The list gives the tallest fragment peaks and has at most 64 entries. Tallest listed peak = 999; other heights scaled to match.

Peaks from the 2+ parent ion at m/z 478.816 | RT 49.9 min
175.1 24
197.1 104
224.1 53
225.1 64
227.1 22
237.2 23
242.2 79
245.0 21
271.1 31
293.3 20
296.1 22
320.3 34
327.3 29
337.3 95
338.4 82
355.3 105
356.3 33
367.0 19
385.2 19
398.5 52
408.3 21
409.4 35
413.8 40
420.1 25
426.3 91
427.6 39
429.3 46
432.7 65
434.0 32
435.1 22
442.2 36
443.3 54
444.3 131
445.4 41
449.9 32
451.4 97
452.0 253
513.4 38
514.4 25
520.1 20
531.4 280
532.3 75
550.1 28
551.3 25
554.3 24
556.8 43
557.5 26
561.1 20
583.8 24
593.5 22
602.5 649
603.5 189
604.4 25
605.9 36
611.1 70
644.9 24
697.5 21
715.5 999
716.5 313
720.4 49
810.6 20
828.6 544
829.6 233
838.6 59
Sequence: KLIASGVIR
Match confidence: confident, 99%
Elemental formula: C43H81N13O11 | Intensity explained: 69% | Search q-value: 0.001 | Source protein: Heat shock protein sti1 homolog (sti1, Q9USI5) | Measured neutral mass: 955.617 Da | Specificity: one end was not made by the enzyme | Order not shown by the fragments: G6-R9
Ion assignments: 444.3: y4 | 531.4: y5 | 602.5: y6 | 715.5: y7 | 828.6: y8 | 242.2: b2 | 355.3: b3 | 426.3: b4 | 697.5: y7-18 | 810.6: y8-18 | 225.1: b2-17 | 337.3: b3-18 | 408.3: b4-18 | 409.4: b4-17 | 327.3: a3 | 356.3: b3 13C | 445.4: y4 13C | 532.3: y5 13C | 603.5: y6 13C | 716.5: y7 13C | 829.6: y8 13C

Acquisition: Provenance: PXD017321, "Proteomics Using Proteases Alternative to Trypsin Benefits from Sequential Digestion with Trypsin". The biological source of the sample is Schizosaccharomyces pombe OY26. Acquisition: CID on LTQ Orbitrap Elite. Expect fragment mass errors of up to 0.5 m/z.